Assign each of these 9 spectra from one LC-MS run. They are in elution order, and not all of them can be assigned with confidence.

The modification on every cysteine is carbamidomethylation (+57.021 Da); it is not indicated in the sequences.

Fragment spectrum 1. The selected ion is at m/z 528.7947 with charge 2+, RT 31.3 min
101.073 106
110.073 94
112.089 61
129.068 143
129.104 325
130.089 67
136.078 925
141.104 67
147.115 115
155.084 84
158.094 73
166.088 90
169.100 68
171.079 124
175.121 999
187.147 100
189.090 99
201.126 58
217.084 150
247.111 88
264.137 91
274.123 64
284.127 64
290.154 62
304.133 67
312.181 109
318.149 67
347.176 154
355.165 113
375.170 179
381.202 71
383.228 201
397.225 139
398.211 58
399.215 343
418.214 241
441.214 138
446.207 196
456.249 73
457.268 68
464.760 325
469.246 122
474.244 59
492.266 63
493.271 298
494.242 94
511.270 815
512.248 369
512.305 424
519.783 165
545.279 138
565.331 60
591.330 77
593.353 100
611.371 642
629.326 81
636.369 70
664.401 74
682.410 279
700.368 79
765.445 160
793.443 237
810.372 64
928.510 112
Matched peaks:
175.121,y1
312.181,y2
399.215,y3
512.305,y4
611.371,y5
682.410,y6
765.445,y7
383.228,y7++
928.510,y8
464.760,y8++
493.271,y9++
129.068,b2
375.170,b4
446.207,b5
545.279,b6
158.094,y1-NH3
381.202,y3-H2O
593.353,y5-H2O
664.401,y6-H2O
456.249,y8-NH3++
274.123,b3-H2O
101.073,a2
264.137,a3
347.176,a4
418.214,a5
519.783,prec-H2O++
155.084,T(-h2o)A internal
201.126,IS internal
247.111,YT(-h2o) internal
304.133,GYT(-h2o) internal
318.149,YT(-h2o)A internal
110.073,immonium H
112.089,immonium R-NH3
136.078,immonium Y
Candidate: AGYT(-h2o)AVISHR
Estimated confidence: 0.90
Next best: none
Chemical formula: C47H73N15O13; Theoretical neutral mass: 1055.5512 Da; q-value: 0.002; Measured neutral mass: 1055.575 Da

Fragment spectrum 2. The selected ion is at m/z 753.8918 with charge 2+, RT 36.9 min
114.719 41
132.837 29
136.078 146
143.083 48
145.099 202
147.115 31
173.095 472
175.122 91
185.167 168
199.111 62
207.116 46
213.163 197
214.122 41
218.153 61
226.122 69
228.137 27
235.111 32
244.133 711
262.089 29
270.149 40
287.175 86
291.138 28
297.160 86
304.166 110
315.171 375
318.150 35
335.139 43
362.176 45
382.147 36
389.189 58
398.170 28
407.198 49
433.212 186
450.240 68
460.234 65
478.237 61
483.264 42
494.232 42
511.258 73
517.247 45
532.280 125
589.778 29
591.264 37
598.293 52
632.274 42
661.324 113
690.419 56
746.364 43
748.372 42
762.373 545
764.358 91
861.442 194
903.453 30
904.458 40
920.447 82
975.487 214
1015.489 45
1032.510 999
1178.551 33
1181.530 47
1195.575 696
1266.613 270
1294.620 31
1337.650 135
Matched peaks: none made
Candidate: none found
Measured neutral mass: 1505.769 Da

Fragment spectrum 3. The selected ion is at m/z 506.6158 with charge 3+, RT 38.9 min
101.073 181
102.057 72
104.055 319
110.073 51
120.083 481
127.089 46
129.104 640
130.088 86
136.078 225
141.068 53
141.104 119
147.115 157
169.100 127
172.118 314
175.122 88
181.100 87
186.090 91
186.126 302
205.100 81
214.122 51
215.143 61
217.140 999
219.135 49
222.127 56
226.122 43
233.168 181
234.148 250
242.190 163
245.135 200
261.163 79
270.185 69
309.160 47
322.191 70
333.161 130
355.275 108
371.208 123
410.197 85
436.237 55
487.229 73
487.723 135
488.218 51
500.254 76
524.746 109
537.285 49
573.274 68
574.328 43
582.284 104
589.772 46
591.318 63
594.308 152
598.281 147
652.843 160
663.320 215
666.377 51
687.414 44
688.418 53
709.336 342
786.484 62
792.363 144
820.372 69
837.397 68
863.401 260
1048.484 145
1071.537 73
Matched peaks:
175.122,y1
322.191,y2
436.237,y3
537.285,y4
594.308,y5
709.336,y6
837.397,y7
582.284,y11++
242.190,b2
355.275,b3
820.372,y7-NH3
410.197,y7-H2O++
524.746,y10-H2O++
573.274,y11-H2O++
226.122,PAG internal
101.073,immonium Q
120.083,immonium F
Candidate: LKIPAGTQN(deam)GTNFR
Estimated confidence: 0.99
Next best: none
Chemical formula: C66H108N20O21; Theoretical neutral mass: 1516.7998 Da; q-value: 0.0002; Measured neutral mass: 1516.826 Da

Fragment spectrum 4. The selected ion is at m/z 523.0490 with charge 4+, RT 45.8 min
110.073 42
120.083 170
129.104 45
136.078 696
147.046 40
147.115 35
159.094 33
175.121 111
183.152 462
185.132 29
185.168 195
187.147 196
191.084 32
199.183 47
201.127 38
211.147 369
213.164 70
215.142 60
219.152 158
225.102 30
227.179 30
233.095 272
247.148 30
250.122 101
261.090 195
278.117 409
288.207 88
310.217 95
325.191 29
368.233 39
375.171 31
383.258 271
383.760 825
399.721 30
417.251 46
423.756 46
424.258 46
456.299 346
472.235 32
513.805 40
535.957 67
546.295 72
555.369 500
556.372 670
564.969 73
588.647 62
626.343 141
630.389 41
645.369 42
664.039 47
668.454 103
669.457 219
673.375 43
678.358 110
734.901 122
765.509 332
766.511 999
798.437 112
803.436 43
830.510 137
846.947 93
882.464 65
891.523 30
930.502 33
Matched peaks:
175.121,y1
288.207,y2
417.251,y3
546.295,y4
645.369,y5
930.502,y8
678.358,y12++
734.901,y13++
803.436,y14++
535.957,y14+++
846.947,y15++
564.969,y15+++
882.464,y16++
588.647,y16+++
626.343,y17+++
664.039,y18+++
213.164,b2
673.375,b13++
185.168,a2
110.073,immonium H
Candidate: VLLASHLGRPN(deam)GEVVEELR
Estimated confidence: 0.40
Next best: another sequence or form, probability 0.60
Measured neutral mass: 2088.167 Da

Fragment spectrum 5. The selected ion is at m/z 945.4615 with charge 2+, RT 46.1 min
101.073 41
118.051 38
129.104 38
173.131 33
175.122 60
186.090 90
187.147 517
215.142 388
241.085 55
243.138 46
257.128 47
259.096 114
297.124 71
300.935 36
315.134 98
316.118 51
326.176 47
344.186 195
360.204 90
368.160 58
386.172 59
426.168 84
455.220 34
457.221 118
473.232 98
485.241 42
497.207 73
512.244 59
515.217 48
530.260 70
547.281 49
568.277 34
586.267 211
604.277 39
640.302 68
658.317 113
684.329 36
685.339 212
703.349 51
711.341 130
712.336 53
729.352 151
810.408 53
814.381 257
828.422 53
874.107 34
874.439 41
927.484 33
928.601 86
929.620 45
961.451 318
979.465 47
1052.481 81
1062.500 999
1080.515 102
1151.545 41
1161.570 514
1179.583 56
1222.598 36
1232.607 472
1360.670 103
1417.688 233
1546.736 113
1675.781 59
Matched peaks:
175.122,y1
360.204,y3
457.221,y4
586.267,y5
685.339,y6
814.381,y7
961.451,y8
1062.500,y9
1161.570,y10
1232.607,y11
1360.670,y12
1417.688,y13
1546.736,y14
1675.781,y15
215.142,b2
344.186,b3
473.232,b4
658.317,b6
729.352,b7
828.422,b8
326.176,b3-H2O
455.220,b4-H2O
512.244,b5-H2O
640.302,b6-H2O
711.341,b7-H2O
810.408,b8-H2O
187.147,a2
186.090,GQ internal
241.085,EE-H2O internal
243.138,LE internal
257.128,GQA internal
259.096,EE internal
297.124,EGQ-H2O internal
315.134,EGQ internal
316.118,EEG internal
386.172,EGQA internal
101.073,immonium Q
Candidate: TLEEGQAVTFEVED(-h2o)GQR
Estimated confidence: 0.85
Next best: another sequence or form, probability 0.15
Chemical formula: C80H124N22O31; Theoretical neutral mass: 1888.8803 Da; Measured neutral mass: 1888.908 Da

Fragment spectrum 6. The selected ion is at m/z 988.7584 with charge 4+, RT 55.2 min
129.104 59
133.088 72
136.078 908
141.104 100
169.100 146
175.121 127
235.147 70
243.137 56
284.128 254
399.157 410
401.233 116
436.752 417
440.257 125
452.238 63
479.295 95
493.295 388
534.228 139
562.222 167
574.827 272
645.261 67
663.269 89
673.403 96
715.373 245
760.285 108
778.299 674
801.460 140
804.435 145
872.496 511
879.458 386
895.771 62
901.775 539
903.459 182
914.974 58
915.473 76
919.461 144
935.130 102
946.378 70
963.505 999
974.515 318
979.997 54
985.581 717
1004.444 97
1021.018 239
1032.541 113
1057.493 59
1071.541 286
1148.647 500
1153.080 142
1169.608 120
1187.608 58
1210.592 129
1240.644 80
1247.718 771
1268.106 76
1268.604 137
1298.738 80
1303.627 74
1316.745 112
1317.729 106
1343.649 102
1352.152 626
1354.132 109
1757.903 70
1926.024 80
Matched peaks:
175.121,y1
804.435,y7
919.461,y8
1032.541,y9
1169.608,y10
1240.644,y11
1757.903,y16
879.458,y16++
914.974,y17++
963.505,y18++
1021.018,y19++
1071.541,y20++
1153.080,y21++
1210.592,y22++
1268.106,y23++
1303.627,y24++
1352.152,y25++
901.775,y25+++
673.403,b7
801.460,b8
401.233,b8++
872.496,b9
436.752,b9++
985.581,b10
493.295,b10++
1148.647,b11
574.827,b11++
1247.718,b12
1343.649,y25-NH3++
169.100,b2-NH3
243.137,LE internal
284.128,PAD internal
399.157,PADD internal
562.222,PADDY internal
663.269,PADDYT internal
136.078,immonium Y
915.473,y17++ M+1
1268.604,y23++ M+1
Candidate: KGSVTSIQAIYVPADDYTDPAPATTFAHLDATTNLER isolated at M+2
Estimated confidence: 0.99
Next best: none
Chemical formula: C174H269N45O60; Theoretical neutral mass: 3948.9381 Da; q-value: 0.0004; Measured neutral mass: 3951.004 Da (M+2 peak)

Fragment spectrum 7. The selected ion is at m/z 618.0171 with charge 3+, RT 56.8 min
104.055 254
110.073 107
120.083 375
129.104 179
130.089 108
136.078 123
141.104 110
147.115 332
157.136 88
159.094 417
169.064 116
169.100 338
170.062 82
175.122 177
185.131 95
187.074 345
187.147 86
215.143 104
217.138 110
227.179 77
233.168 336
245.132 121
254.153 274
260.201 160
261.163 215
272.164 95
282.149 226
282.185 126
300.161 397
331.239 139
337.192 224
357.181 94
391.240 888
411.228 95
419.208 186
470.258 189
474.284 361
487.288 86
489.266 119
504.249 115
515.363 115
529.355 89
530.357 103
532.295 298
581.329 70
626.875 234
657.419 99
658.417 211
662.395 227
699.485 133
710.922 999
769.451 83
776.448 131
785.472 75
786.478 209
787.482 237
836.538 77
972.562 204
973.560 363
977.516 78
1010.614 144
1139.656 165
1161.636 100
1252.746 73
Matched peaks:
147.115,y1
260.201,y2
331.239,y3
515.363,y5
699.485,y7
1010.614,y10
1139.656,y11
1252.746,y12
626.875,y12++
662.395,y13++
710.922,y14++
776.448,y15++
187.074,b2
300.161,b3
129.104,y1-H2O
130.089,y1-NH3
169.064,b2-H2O
282.149,b3-H2O
272.164,a3
282.185,PAL internal
411.228,PALE internal
104.055,immonium M
110.073,immonium H
Candidate: EGIMPALESSHAIALALK isolated at M+1
Estimated confidence: 0.99
Next best: none
Chemical formula: C82H139N21O25S; Theoretical neutral mass: 1849.9972 Da; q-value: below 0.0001; Measured neutral mass: 1851.029 Da (M+1 peak)

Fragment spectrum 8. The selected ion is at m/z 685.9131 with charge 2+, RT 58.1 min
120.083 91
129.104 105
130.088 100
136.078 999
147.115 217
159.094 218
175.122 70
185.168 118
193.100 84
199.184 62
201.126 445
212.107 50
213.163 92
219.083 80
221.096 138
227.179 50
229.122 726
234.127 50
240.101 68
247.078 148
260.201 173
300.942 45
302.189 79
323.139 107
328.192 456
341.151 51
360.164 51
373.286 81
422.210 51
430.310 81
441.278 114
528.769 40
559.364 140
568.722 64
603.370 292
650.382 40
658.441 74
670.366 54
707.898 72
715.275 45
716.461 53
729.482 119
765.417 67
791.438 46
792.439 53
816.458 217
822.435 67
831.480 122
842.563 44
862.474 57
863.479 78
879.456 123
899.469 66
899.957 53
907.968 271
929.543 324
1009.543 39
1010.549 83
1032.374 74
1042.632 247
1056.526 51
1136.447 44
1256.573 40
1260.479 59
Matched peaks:
147.115,y1
260.201,y2
373.286,y3
430.310,y4
816.458,y7
929.543,y8
1042.632,y9
229.122,b2
328.192,b3
441.278,b4
129.104,y1-H2O
130.088,y1-NH3
201.126,a2
Candidate: DLVLLEQEGLIK isolated at M+1
Estimated confidence: 0.99
Next best: none
Chemical formula: C62H108N14O20; Theoretical neutral mass: 1368.7864 Da; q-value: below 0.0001; Measured neutral mass: 1369.812 Da (M+1 peak)

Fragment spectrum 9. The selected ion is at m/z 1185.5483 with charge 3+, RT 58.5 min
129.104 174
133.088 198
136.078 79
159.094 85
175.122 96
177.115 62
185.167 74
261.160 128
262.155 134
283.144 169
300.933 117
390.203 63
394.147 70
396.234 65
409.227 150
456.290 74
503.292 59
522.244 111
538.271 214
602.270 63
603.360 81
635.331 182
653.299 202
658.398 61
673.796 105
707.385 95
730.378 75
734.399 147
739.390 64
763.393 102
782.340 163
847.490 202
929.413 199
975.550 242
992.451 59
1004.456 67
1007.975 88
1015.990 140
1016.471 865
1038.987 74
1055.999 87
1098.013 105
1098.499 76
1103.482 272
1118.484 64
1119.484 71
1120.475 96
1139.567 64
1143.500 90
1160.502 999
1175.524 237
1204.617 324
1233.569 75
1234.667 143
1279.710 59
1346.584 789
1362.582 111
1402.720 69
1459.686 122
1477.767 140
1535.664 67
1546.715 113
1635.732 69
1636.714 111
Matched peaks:
175.122,y1
262.155,y2
409.227,y3
538.271,y4
653.299,y5
782.340,y6
929.413,y7
1103.482,y9
1160.502,y10
1346.584,y11
673.796,y11++
1459.686,y12
1546.715,y13
1175.524,y22++
456.290,b4
603.360,b5
734.399,b6
847.490,b7
975.550,b8
1204.617,b11
1402.720,b13
730.378,b14++
1118.484,y21-NH3++
1038.987,b21-H2O++
185.167,a2
394.147,DFM internal
522.244,KDFM internal
159.094,immonium W
Candidate: VIKDFMLQGGDPTGTGM(ox)GGESIWGSSFEDEFSR isolated at M+1
Estimated confidence: 0.99
Next best: none
Chemical formula: C154H229N39O54S2; Theoretical neutral mass: 3552.5814 Da; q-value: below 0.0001; Measured neutral mass: 3553.623 Da (M+1 peak)

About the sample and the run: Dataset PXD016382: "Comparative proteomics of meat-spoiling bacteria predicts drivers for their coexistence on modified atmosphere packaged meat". The sample: material: bacterial cells; medium: meat simulation medium; time: exponential growth phase. Digested with trypsin. MS2 spectra: HCD, acquired on Q Exactive HF-X.